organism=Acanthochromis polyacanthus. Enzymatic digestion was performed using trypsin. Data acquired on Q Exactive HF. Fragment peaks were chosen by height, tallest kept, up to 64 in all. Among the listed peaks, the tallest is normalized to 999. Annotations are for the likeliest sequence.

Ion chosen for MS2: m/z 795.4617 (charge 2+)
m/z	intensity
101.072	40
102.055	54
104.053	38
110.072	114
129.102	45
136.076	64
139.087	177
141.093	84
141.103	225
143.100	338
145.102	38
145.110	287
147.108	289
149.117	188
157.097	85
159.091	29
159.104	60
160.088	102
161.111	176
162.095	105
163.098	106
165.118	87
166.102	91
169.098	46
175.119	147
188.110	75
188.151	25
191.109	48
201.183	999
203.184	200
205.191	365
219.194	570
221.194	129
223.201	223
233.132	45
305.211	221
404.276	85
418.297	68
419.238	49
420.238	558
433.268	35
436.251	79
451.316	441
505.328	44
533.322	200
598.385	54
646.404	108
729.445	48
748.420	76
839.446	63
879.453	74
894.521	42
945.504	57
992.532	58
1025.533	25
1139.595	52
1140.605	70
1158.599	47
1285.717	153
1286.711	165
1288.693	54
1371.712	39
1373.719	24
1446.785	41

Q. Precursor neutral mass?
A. First m/z − 1.00728, then × 2: 1588.909 Da.

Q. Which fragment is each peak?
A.
451.316 y1 +K[iTRAQ8plex]
598.385 y2 +F
420.238 b1 +[iTRAQ8plex]-D
533.322 b2 +L
748.420 b4 +TN
879.453 b5 +M
992.532 b6 +L
1139.595 b7 +F
505.328 a2
104.053 imm M
305.211 tag ion
1140.605 b7 isotope

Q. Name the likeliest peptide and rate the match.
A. [iTRAQ8plex]-DLTNMLFK[iTRAQ8plex] [99%]

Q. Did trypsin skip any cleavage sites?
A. None present.

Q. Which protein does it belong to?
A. Alpha-1,4 glucan phosphorylase (A0A3Q1GHN3), residues 759 to 766.